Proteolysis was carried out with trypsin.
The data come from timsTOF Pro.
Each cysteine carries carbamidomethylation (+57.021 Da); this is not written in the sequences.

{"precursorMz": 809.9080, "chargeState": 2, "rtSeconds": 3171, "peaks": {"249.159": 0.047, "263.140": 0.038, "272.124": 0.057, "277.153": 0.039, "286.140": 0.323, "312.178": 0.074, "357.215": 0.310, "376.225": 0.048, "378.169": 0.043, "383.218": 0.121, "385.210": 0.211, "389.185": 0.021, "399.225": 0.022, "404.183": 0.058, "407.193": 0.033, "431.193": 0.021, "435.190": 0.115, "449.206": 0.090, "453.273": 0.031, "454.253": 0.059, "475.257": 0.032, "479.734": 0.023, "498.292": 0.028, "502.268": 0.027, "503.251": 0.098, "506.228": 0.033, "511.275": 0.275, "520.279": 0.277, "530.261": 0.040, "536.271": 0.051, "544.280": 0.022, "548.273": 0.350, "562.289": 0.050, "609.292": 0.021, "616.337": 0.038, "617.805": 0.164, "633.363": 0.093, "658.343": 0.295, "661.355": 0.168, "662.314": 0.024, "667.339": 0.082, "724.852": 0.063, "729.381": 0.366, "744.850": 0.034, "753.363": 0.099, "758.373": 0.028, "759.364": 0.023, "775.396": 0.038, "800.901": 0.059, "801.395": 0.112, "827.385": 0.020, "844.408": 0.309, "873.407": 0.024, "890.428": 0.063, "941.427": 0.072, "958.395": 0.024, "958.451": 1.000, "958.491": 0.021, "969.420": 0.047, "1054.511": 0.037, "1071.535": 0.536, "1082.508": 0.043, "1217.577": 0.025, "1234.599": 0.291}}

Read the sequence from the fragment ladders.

At charge 2+, a precursor m/z of 809.9080 gives a neutral mass of 1617.801 Da.

The y series goes from the C-terminus, and its starting value is water plus a proton (19.018):
y2 312.178: +293.160 = maybe H + R; order not shown
y3 383.218: +71.040 = A
y4 454.253: +71.035 = A
y5 511.275: +57.022 = G
y6 658.343: +147.068 = F
y7 729.381: +71.038 = A
y8 844.408: +115.027 = D
y9 958.451: +114.043 = N
y10 1071.535: +113.084 = L/I
y11 1234.599: +163.064 = Y
Beyond the last y ion, up to the whole peptide (MH+): 384.21 = a stretch of undetermined residues

b-ion ladder, read starting at the N-terminus, from a single proton (1.007):
b 286.140: +285.133 = maybe E + R, or V + W; order not shown
b 385.210: +99.070 = V
b 548.273: +163.063 = Y
b 661.355: +113.082 = L/I
b 775.396: +114.041 = N
b 890.428: +115.032 = D

Together the steps give <285.133>VYLNDAFGAA<293.160>, with each open stretch written as its mass. Leu and Ile weigh the same, so both are written L.

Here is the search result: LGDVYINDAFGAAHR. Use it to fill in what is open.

LGD weighs 285.132, for the gap of 285.133.
HR weighs 293.160, for the gap of 293.160.
Its calculated mass is 1617.790 Da, and the precursor gives 1617.801.

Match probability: 0.99
Labelled peaks: 958.451 is y9; 1071.535 is y10; 729.381 is y7; 548.273 is b5; 286.140 is b3; 357.215 is a4; 844.408 is y8; 658.343 is y6; 1234.599 is y11; 520.279 is a5; 511.275 is y5; 385.210 is b4; 661.355 is b6; 617.805 is y11++; 383.218 is y3; 435.190 is int GDVY; 801.395 is parent-NH3++; 753.363 is y14++; 633.363 is a6; 667.339 is y12++; 312.178 is y2; 941.427 is y9-NH3; 724.852 is y13++; 890.428 is b8; 454.253 is y4; 800.901 is parent-H2O++; 272.124 is int GDV; 536.271 is y10++; 376.225 is int VYI; 249.159 is int YI-CO; 378.169 is int DVY; 530.261 is b5-H2O; 277.153 is int YI; 263.140 is int VY; 775.396 is b7; 1054.511 is y10-NH3; 744.850 is y14-NH3++; 506.228 is int YIND; 758.373 is b7-NH3; 1217.577 is y11-NH3; 873.407 is b8-NH3; 479.734 is y9++; 609.292 is y11-NH3++; 827.385 is y8-NH3